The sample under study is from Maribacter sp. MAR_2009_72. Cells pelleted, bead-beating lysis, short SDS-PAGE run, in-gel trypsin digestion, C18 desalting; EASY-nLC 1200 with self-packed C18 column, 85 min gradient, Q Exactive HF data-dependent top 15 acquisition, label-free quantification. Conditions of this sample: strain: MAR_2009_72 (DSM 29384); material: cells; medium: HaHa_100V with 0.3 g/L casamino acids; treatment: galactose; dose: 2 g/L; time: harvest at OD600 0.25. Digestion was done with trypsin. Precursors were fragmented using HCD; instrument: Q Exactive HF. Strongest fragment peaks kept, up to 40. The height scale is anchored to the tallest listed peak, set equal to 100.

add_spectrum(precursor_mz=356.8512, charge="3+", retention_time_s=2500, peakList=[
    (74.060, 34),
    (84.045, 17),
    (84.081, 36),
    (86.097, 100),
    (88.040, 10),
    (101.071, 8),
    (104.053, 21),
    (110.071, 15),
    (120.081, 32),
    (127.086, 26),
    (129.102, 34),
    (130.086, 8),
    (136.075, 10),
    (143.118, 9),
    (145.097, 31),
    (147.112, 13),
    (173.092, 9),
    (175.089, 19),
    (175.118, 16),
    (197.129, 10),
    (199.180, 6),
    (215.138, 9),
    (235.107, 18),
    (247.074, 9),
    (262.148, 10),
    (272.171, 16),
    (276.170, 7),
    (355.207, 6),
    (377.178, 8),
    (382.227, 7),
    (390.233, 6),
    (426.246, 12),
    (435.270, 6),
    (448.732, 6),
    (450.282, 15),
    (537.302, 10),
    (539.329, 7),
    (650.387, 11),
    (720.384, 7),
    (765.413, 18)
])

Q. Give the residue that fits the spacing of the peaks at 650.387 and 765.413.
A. The distance between the peaks is 115.026, which fits the residue mass of aspartate (D), 115.027.

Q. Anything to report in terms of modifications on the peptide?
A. Nope.

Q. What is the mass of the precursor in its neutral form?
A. The neutral mass is 1067.532 Da, from (m/z − 1.00728) × 3.

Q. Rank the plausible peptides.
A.
  TAMDLFKDK | secure

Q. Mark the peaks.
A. 74.060 y1 2+, 84.081 immonium K-NH3, 86.097 immonium L/I, 88.040 immonium D, 104.053 immonium M, 120.081 immonium F, 129.102 y1-H2O, 130.086 y1-NH3, 145.097 a2, 147.112 y1, 173.092 b2, 247.074 MD internal, 276.170 FK internal, 390.233 y3, 448.732 y7 2+, 537.302 y4, 650.387 y5, 765.413 y6

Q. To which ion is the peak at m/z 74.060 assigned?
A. Ion y1 2+ is the peak at m/z 74.060: the last residue (K), charge 2+.